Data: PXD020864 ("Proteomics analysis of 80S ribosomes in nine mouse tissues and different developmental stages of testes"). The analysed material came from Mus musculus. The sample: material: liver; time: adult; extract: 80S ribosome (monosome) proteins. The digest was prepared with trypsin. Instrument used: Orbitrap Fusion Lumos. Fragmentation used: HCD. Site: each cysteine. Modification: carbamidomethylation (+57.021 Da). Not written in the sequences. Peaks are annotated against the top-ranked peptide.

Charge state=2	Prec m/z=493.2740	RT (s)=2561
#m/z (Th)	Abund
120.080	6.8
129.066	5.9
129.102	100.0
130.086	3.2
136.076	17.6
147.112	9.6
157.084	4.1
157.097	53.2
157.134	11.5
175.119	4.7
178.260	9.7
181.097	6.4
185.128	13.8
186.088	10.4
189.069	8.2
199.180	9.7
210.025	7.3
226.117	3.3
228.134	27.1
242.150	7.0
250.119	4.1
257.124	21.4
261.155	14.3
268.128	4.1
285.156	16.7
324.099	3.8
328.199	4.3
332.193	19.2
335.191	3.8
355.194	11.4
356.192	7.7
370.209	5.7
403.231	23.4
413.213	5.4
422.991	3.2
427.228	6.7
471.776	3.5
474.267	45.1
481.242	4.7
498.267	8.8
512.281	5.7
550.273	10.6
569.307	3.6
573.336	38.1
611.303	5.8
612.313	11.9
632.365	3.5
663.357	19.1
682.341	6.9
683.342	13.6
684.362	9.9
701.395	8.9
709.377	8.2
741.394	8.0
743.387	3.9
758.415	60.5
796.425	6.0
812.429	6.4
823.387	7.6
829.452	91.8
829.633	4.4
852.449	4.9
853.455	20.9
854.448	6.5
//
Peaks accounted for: 147.112 y1+ +K; 261.155 y2+ +N; 332.193 y3+ +A; 403.231 y4+ +A; 474.267 y5+ +A; 573.336 y6+ +V; 701.395 y7+ +Q; 758.415 y8+ +G; 829.452 y9+ +A; 157.097 b1+ +[+43.0058]-I; 228.134 b2+ +A; 285.156 b3+ +G; 413.213 b4+ +Q; 512.281 b5+ +V; 130.086 y1-NH3+; 684.362 y7-NH3+; 741.394 y8-NH3+; 812.429 y9-NH3+; 129.102 a1+; 129.066 AG internal; 186.088 GQ internal; 242.150 VAA internal; 257.124 AGQ internal; 356.192 AGQV internal; 370.209 QVAA internal
Candidate sequences:
- [+43.0058]-IAGQVAAANK - probable, 90%
Molecular formula: C41H72N14O14 | Intensity explained: 67% | Bonds covered: 9 of 9 | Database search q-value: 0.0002 | Precursor neutral mass: 984.533 Da